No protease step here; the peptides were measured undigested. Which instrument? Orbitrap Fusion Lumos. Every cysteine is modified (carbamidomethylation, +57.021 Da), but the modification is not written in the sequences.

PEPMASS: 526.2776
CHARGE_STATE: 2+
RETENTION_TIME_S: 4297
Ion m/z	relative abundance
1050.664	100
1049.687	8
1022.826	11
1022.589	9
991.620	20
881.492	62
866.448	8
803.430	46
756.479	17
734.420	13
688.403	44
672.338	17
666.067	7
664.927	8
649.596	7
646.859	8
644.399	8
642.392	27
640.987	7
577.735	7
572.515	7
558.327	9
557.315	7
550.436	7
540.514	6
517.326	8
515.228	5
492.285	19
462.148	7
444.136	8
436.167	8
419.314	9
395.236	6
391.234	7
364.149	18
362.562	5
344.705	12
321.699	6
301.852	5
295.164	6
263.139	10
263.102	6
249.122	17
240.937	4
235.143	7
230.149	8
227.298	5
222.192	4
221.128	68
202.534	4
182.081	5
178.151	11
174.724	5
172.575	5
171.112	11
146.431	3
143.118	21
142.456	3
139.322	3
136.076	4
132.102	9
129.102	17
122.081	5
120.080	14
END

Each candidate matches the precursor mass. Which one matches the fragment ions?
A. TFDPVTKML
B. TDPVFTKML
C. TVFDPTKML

TFDPVTKML, choice A. In terms of matched b and y ions, the counts are 9 for A, 4 for B and 4 for C.

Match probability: 0.99
Fragment ions: {"120.08": "F immonium", "132.10": "y(1)", "221.13": "a(2)", "249.12": "b(2)", "263.14": "y(2)", "344.71": "y(6)^2", "364.15": "b(3)", "391.23": "y(3)", "492.29": "y(4)", "688.40": "y(6)", "803.43": "y(7)"}